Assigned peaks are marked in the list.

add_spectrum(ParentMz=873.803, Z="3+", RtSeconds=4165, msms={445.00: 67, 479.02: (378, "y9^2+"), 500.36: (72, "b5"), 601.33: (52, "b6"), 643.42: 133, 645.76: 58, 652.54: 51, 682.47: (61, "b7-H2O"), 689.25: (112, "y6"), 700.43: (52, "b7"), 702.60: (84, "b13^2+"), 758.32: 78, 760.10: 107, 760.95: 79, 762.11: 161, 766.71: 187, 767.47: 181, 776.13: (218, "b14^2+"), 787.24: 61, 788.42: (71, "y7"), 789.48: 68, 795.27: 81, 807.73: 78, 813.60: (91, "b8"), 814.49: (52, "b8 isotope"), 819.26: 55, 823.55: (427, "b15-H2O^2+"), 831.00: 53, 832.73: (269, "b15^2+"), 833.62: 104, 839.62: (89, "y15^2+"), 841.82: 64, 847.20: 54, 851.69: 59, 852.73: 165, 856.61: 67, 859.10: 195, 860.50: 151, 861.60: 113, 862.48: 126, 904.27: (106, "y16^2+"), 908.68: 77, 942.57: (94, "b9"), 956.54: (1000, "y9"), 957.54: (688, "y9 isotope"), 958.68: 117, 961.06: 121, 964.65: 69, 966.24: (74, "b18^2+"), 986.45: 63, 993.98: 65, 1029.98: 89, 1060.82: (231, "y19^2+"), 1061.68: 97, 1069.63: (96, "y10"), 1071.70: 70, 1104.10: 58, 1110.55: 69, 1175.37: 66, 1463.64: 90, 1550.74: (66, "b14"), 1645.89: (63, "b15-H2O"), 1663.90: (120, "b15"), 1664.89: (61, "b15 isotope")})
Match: LGTEVTVLEAM(+15.99)DKFLPAVDEQVAK
Posterior probability: 99%
Modifications: oxidation on M11
Molecular formula: C116H191N27O39S
Monoisotopic mass: 2618.3513 Da
Explained intensity: 56%
Cleavages seen: 10 of 23
Neutral mass: 2618.387 Da
Order not fixed by the main ion series: L1-V5, A10-K13, P16-A17, D19-K24

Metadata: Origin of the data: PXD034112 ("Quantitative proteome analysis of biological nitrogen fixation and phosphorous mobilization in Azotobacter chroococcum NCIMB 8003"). Sample details: organism: Azotobacter chroococcum; strain: NCIMB 8003; material: cells. For digestion, trypsin was used. Precursors were fragmented using CID; instrument: Orbitrap Fusion. Fragment m/z values are accurate only to about 0.5.